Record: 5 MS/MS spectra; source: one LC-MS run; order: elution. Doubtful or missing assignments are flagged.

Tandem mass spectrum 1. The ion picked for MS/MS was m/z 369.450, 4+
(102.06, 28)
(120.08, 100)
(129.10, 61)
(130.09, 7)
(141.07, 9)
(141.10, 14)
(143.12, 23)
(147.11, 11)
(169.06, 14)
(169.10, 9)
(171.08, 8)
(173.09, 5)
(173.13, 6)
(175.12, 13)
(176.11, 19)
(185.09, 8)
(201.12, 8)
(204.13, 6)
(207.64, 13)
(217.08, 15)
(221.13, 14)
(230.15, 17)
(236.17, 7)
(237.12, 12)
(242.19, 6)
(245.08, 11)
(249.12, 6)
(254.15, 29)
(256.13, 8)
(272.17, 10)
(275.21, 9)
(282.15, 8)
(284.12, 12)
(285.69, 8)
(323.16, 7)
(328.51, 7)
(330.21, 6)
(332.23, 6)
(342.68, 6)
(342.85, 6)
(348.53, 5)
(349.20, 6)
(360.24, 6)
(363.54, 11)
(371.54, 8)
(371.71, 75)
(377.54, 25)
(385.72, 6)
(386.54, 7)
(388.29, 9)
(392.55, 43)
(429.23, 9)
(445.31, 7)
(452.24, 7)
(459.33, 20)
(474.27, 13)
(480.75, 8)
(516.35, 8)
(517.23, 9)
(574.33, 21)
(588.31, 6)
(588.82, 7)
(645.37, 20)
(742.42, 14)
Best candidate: EGISKD(cam)EAEALKK
Match probability: 0.20
Also possible: EGISKDE(cam)AEALKK, probability 0.20; EGISK(cam)DEAEALKK, probability 0.20
Localization is not certain.
Measured neutral mass: 1473.771 Da
Assigned peaks (top candidate):
(102.06, 28) [a1]
(120.08, 100) [unassigned]
(129.10, 61) [y1-H2O]
(130.09, 7) [y1-NH3]
(141.07, 9) [unassigned]
(141.10, 14) [unassigned]
(143.12, 23) [unassigned]
(147.11, 11) [y1]
(169.06, 14) [b2-H2O]
(169.10, 9) [unassigned]
(171.08, 8) [unassigned]
(173.09, 5) [unassigned]
(173.13, 6) [unassigned]
(175.12, 13) [unassigned]
(176.11, 19) [unassigned]
(185.09, 8) [unassigned]
(201.12, 8) [unassigned]
(204.13, 6) [unassigned]
(207.64, 13) [unassigned]
(217.08, 15) [unassigned]
(221.13, 14) [unassigned]
(230.15, 17) [unassigned]
(236.17, 7) [unassigned]
(237.12, 12) [unassigned]
(242.19, 6) [unassigned]
(245.08, 11) [unassigned]
(249.12, 6) [unassigned]
(254.15, 29) [unassigned]
(256.13, 8) [unassigned]
(272.17, 10) [unassigned]
(275.21, 9) [y2]
(282.15, 8) [b3-H2O]
(284.12, 12) [unassigned]
(285.69, 8) [y5-H2O++]
(323.16, 7) [unassigned]
(328.51, 7) [unassigned]
(330.21, 6) [y6++]
(332.23, 6) [unassigned]
(342.68, 6) [unassigned]
(342.85, 6) [unassigned]
(348.53, 5) [unassigned]
(349.20, 6) [unassigned]
(360.24, 6) [unassigned]
(363.54, 11) [y9+++]
(371.54, 8) [unassigned]
(371.71, 75) [unassigned]
(377.54, 25) [unassigned]
(385.72, 6) [y7-H2O++]
(386.54, 7) [unassigned]
(388.29, 9) [y3]
(392.55, 43) [y10+++]
(429.23, 9) [unassigned]
(445.31, 7) [unassigned]
(452.24, 7) [unassigned]
(459.33, 20) [y4]
(474.27, 13) [unassigned]
(480.75, 8) [y8++]
(516.35, 8) [unassigned]
(517.23, 9) [int. SKD(cam)E]
(574.33, 21) [unassigned]
(588.31, 6) [y10++]
(588.82, 7) [y10++ isotope]
(645.37, 20) [unassigned]
(742.42, 14) [unassigned]

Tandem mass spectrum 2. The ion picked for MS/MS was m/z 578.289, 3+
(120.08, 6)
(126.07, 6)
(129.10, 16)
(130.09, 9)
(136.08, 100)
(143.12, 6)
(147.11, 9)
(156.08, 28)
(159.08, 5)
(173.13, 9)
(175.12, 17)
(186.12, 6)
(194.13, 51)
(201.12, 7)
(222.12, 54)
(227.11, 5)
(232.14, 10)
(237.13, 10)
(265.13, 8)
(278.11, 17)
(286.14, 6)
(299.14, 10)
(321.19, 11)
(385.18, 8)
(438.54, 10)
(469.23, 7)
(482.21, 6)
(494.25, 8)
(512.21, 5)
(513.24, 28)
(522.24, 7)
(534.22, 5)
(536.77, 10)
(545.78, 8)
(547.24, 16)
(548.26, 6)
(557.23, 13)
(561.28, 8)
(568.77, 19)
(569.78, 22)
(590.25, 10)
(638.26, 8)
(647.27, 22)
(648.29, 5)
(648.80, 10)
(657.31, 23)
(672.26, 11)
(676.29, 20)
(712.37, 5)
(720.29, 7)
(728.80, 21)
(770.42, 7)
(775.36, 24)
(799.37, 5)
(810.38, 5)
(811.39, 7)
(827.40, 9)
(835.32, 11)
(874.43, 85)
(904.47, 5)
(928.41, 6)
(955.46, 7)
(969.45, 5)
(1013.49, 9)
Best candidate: HFAPQHPM(ox)PEALQGR with an M+1 precursor
Match probability: 0.15
Also possible: NEPGNSNRRGTIAM(ox)AK with an M+1 precursor, probability 0.10
The evidence is split between these peptides.
Measured neutral mass: 1731.845 Da (M+1 peak)
Assigned peaks (top candidate):
(120.08, 6) [immonium F]
(126.07, 6) [unassigned]
(129.10, 16) [unassigned]
(130.09, 9) [unassigned]
(136.08, 100) [unassigned]
(143.12, 6) [unassigned]
(147.11, 9) [unassigned]
(156.08, 28) [unassigned]
(159.08, 5) [unassigned]
(173.13, 9) [unassigned]
(175.12, 17) [y1]
(186.12, 6) [unassigned]
(194.13, 51) [unassigned]
(201.12, 7) [unassigned]
(222.12, 54) [unassigned]
(227.11, 5) [b4++]
(232.14, 10) [y2]
(237.13, 10) [unassigned]
(265.13, 8) [unassigned]
(278.11, 17) [unassigned]
(286.14, 6) [unassigned]
(299.14, 10) [unassigned]
(321.19, 11) [unassigned]
(385.18, 8) [unassigned]
(438.54, 10) [unassigned]
(469.23, 7) [unassigned]
(482.21, 6) [unassigned]
(494.25, 8) [unassigned]
(512.21, 5) [unassigned]
(513.24, 28) [unassigned]
(522.24, 7) [unassigned]
(534.22, 5) [unassigned]
(536.77, 10) [unassigned]
(545.78, 8) [unassigned]
(547.24, 16) [unassigned]
(548.26, 6) [unassigned]
(557.23, 13) [unassigned]
(561.28, 8) [unassigned]
(568.77, 19) [unassigned]
(569.78, 22) [unassigned]
(590.25, 10) [unassigned]
(638.26, 8) [unassigned]
(647.27, 22) [unassigned]
(648.29, 5) [unassigned]
(648.80, 10) [unassigned]
(657.31, 23) [unassigned]
(672.26, 11) [unassigned]
(676.29, 20) [unassigned]
(712.37, 5) [unassigned]
(720.29, 7) [unassigned]
(728.80, 21) [unassigned]
(770.42, 7) [y7]
(775.36, 24) [unassigned]
(799.37, 5) [unassigned]
(810.38, 5) [unassigned]
(811.39, 7) [unassigned]
(827.40, 9) [unassigned]
(835.32, 11) [unassigned]
(874.43, 85) [unassigned]
(904.47, 5) [unassigned]
(928.41, 6) [unassigned]
(955.46, 7) [unassigned]
(969.45, 5) [unassigned]
(1013.49, 9) [unassigned]

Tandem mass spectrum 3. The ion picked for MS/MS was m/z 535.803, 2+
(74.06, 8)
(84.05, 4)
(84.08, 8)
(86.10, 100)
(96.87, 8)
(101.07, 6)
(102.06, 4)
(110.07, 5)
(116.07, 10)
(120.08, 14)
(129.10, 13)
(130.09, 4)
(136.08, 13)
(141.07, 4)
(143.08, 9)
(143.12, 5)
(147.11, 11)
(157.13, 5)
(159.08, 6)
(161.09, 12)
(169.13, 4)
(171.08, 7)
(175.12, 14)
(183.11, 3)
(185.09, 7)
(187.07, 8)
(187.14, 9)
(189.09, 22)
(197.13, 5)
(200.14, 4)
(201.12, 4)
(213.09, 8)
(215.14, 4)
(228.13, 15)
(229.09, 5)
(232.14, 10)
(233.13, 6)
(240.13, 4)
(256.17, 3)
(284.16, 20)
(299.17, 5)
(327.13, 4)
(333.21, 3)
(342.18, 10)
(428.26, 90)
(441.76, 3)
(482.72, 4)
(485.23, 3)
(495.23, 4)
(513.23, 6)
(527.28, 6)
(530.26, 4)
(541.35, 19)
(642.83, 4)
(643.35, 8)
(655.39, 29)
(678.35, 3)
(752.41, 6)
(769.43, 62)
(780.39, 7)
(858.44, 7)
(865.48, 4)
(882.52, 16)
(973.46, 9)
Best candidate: STINNLPVGR
Match probability: 0.99
PTMs: none; Elemental formula: C45H79N15O15; Measured neutral mass: 1069.591 Da
Assigned peaks:
(74.06, 8) [immonium T]
(84.05, 4) [unassigned]
(84.08, 8) [unassigned]
(86.10, 100) [immonium L/I]
(96.87, 8) [unassigned]
(101.07, 6) [unassigned]
(102.06, 4) [unassigned]
(110.07, 5) [unassigned]
(116.07, 10) [unassigned]
(120.08, 14) [unassigned]
(129.10, 13) [unassigned]
(130.09, 4) [unassigned]
(136.08, 13) [unassigned]
(141.07, 4) [unassigned]
(143.08, 9) [unassigned]
(143.12, 5) [unassigned]
(147.11, 11) [unassigned]
(157.13, 5) [unassigned]
(159.08, 6) [unassigned]
(161.09, 12) [a2]
(169.13, 4) [int. PV-CO]
(171.08, 7) [b2-H2O]
(175.12, 14) [y1]
(183.11, 3) [unassigned]
(185.09, 7) [unassigned]
(187.07, 8) [unassigned]
(187.14, 9) [int. TI-CO]
(189.09, 22) [b2]
(197.13, 5) [int. PV]
(200.14, 4) [int. IN-CO]
(201.12, 4) [unassigned]
(213.09, 8) [unassigned]
(215.14, 4) [int. TI]
(228.13, 15) [int. IN]
(229.09, 5) [int. NN]
(232.14, 10) [y2]
(233.13, 6) [unassigned]
(240.13, 4) [unassigned]
(256.17, 3) [unassigned]
(284.16, 20) [b3-H2O]
(299.17, 5) [unassigned]
(327.13, 4) [unassigned]
(333.21, 3) [unassigned]
(342.18, 10) [int. INN]
(428.26, 90) [y4]
(441.76, 3) [y8++]
(482.72, 4) [unassigned]
(485.23, 3) [unassigned]
(495.23, 4) [unassigned]
(513.23, 6) [b5-NH3]
(527.28, 6) [unassigned]
(530.26, 4) [b5]
(541.35, 19) [y5]
(642.83, 4) [unassigned]
(643.35, 8) [b6]
(655.39, 29) [y6]
(678.35, 3) [unassigned]
(752.41, 6) [y7-NH3]
(769.43, 62) [y7]
(780.39, 7) [unassigned]
(858.44, 7) [unassigned]
(865.48, 4) [y8-NH3]
(882.52, 16) [y8]
(973.46, 9) [unassigned]

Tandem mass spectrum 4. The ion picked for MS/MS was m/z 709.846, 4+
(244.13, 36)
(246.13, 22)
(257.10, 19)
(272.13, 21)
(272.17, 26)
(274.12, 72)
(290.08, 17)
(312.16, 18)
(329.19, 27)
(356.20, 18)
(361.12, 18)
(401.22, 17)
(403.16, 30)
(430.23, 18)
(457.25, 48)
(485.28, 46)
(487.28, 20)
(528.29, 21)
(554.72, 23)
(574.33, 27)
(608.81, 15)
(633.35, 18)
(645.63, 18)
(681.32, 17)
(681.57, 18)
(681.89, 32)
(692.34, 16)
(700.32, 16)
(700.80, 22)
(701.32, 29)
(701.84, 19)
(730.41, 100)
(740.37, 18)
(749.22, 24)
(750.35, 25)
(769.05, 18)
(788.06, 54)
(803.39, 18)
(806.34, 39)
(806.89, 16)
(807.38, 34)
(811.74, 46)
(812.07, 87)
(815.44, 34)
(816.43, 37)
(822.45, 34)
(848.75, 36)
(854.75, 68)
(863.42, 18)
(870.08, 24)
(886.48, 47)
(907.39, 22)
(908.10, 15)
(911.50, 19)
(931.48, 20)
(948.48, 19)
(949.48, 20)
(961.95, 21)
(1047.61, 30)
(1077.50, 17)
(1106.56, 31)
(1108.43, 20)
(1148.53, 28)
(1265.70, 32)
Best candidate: LC(cam)EAGSSDEDKPSPPPGSLTVHQGTLR with an M+1 precursor
Match probability: 0.99
PTMs: carbamidomethylation on C2; Elemental formula: C118H191N35O44S; Measured neutral mass: 2835.355 Da (M+1 peak)
Assigned peaks:
(244.13, 36) [unassigned]
(246.13, 22) [a2]
(257.10, 19) [unassigned]
(272.13, 21) [unassigned]
(272.17, 26) [unassigned]
(274.12, 72) [b2]
(290.08, 17) [unassigned]
(312.16, 18) [unassigned]
(329.19, 27) [unassigned]
(356.20, 18) [y6++]
(361.12, 18) [int. C(cam)EA]
(401.22, 17) [unassigned]
(403.16, 30) [b3]
(430.23, 18) [unassigned]
(457.25, 48) [unassigned]
(485.28, 46) [unassigned]
(487.28, 20) [y14+++]
(528.29, 21) [unassigned]
(554.72, 23) [unassigned]
(574.33, 27) [y5]
(608.81, 15) [unassigned]
(633.35, 18) [y12++]
(645.63, 18) [unassigned]
(681.32, 17) [y26++++]
(681.57, 18) [y26++++ isotope]
(681.89, 32) [y13++]
(692.34, 16) [unassigned]
(700.32, 16) [unassigned]
(700.80, 22) [unassigned]
(701.32, 29) [unassigned]
(701.84, 19) [unassigned]
(730.41, 100) [y14++]
(740.37, 18) [unassigned]
(749.22, 24) [unassigned]
(750.35, 25) [unassigned]
(769.05, 18) [y22+++]
(788.06, 54) [y23+++]
(803.39, 18) [unassigned]
(806.34, 39) [unassigned]
(806.89, 16) [unassigned]
(807.38, 34) [unassigned]
(811.74, 46) [y24+++]
(812.07, 87) [y24+++ isotope]
(815.44, 34) [unassigned]
(816.43, 37) [unassigned]
(822.45, 34) [y16++]
(848.75, 36) [unassigned]
(854.75, 68) [y25+++]
(863.42, 18) [unassigned]
(870.08, 24) [unassigned]
(886.48, 47) [y17++]
(907.39, 22) [unassigned]
(908.10, 15) [y26+++]
(911.50, 19) [y8]
(931.48, 20) [unassigned]
(948.48, 19) [unassigned]
(949.48, 20) [unassigned]
(961.95, 21) [unassigned]
(1047.61, 30) [unassigned]
(1077.50, 17) [unassigned]
(1106.56, 31) [unassigned]
(1108.43, 20) [unassigned]
(1148.53, 28) [unassigned]
(1265.70, 32) [y12]

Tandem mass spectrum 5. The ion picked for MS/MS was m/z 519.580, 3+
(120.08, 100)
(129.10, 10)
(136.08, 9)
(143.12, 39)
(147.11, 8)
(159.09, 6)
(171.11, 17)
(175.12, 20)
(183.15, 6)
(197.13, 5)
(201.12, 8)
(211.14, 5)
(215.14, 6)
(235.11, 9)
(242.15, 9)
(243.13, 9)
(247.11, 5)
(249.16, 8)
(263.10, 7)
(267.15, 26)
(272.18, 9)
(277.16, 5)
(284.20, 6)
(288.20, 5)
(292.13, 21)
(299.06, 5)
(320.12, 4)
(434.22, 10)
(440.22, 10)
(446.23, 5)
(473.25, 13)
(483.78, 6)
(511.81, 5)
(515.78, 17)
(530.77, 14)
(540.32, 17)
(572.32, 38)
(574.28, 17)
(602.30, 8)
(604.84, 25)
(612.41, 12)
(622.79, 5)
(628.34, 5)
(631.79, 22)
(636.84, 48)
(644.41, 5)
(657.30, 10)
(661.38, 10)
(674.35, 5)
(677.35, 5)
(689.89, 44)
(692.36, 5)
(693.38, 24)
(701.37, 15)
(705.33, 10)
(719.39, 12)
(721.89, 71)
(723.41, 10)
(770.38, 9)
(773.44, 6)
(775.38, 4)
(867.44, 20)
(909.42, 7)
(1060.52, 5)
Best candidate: FFDSN(deam)GDELDRLK
Match probability: 0.98
PTMs: deamidation on N5; Elemental formula: C68H101N17O25; Measured neutral mass: 1555.718 Da
Assigned peaks:
(120.08, 100) [immonium F]
(129.10, 10) [y1-H2O]
(136.08, 9) [unassigned]
(143.12, 39) [unassigned]
(147.11, 8) [y1]
(159.09, 6) [unassigned]
(171.11, 17) [unassigned]
(175.12, 20) [unassigned]
(183.15, 6) [unassigned]
(197.13, 5) [unassigned]
(201.12, 8) [unassigned]
(211.14, 5) [unassigned]
(215.14, 6) [unassigned]
(235.11, 9) [unassigned]
(242.15, 9) [unassigned]
(243.13, 9) [unassigned]
(247.11, 5) [unassigned]
(249.16, 8) [unassigned]
(263.10, 7) [unassigned]
(267.15, 26) [a2]
(272.18, 9) [unassigned]
(277.16, 5) [unassigned]
(284.20, 6) [unassigned]
(288.20, 5) [unassigned]
(292.13, 21) [unassigned]
(299.06, 5) [unassigned]
(320.12, 4) [unassigned]
(434.22, 10) [unassigned]
(440.22, 10) [unassigned]
(446.23, 5) [unassigned]
(473.25, 13) [y8++]
(483.78, 6) [unassigned]
(511.81, 5) [unassigned]
(515.78, 17) [unassigned]
(530.77, 14) [y9++]
(540.32, 17) [unassigned]
(572.32, 38) [unassigned]
(574.28, 17) [y10++]
(602.30, 8) [unassigned]
(604.84, 25) [unassigned]
(612.41, 12) [unassigned]
(622.79, 5) [y11-H2O++]
(628.34, 5) [unassigned]
(631.79, 22) [y11++]
(636.84, 48) [unassigned]
(644.41, 5) [y5]
(657.30, 10) [unassigned]
(661.38, 10) [unassigned]
(674.35, 5) [unassigned]
(677.35, 5) [unassigned]
(689.89, 44) [unassigned]
(692.36, 5) [unassigned]
(693.38, 24) [unassigned]
(701.37, 15) [unassigned]
(705.33, 10) [y12++]
(719.39, 12) [unassigned]
(721.89, 71) [unassigned]
(723.41, 10) [unassigned]
(770.38, 9) [unassigned]
(773.44, 6) [y6]
(775.38, 4) [unassigned]
(867.44, 20) [unassigned]
(909.42, 7) [unassigned]
(1060.52, 5) [y9]

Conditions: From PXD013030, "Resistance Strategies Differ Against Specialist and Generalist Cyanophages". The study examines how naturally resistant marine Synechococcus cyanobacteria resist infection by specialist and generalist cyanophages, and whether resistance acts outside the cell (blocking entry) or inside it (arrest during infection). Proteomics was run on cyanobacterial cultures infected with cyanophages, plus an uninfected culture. Recorded for this sample: organism: Synechococcus; treatment: cyanophage infection. Proteins were cut into peptides with trypsin. The instrument in this experiment was Q Exactive; ions were fragmented by HCD.